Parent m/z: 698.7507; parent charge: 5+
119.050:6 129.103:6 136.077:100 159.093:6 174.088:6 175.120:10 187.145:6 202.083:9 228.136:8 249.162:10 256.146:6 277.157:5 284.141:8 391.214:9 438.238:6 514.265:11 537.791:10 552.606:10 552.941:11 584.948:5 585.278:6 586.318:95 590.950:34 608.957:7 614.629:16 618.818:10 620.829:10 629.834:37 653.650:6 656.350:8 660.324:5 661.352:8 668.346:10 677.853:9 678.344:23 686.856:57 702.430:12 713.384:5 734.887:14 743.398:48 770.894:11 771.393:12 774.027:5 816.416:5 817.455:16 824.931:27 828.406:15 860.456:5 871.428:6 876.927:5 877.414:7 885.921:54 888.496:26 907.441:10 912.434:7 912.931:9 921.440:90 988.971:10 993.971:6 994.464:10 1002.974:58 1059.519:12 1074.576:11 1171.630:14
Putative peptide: RQEELKRLEENDDDAYLNSPWADNTALKR
Chance of being right: 0.99
Modified residues: none
Mass error: +7.2 ppm
Share of listed intensity explained: 89%
Protein match: Cilia- and flagella-associated protein 298 (CFAP298, P57076)
Precursor neutral mass: 3488.717 Da
Marked peaks:
136.08 imm. Y
586.32 y10²⁺
921.44 b15²⁺
1002.97 b16²⁺
686.86 y12²⁺
885.92 b14²⁺
743.40 y13²⁺
629.83 y11²⁺
590.95 b14³⁺
824.93 y14²⁺
888.50 y8
678.34 y12-NH3²⁺
817.46 y7
614.63 b15³⁺
828.41 b13²⁺
734.89 y13-NH3²⁺
1171.63 y10
771.39 b12²⁺ 13C
1059.52 b17²⁺
702.43 y6
770.89 b12²⁺
1074.58 y9
552.94 b13³⁺ 13C
514.27 b12³⁺
537.79 y9²⁺
175.12 y1
249.16 internal YL-CO
620.83 y11-H2O²⁺
994.46 b16-NH3²⁺
552.61 b13³⁺
391.21 y10³⁺
677.85 y12-H2O²⁺
912.93 b15-NH3²⁺
202.08 internal NS
284.14 internal PW
228.14 internal LN
877.41 b14-NH3²⁺
912.43 b15-H2O²⁺
256.15 internal PW-CO
993.97 b16-H2O²⁺
159.09 imm. W
174.09 internal NS-CO
713.38 b11²⁺
860.46 y15²⁺
816.42 y14-NH3²⁺
277.16 internal YL

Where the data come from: The sample material stems from Homo sapiens. Enzyme used for proteolysis: trypsin. Fragmentation by HCD.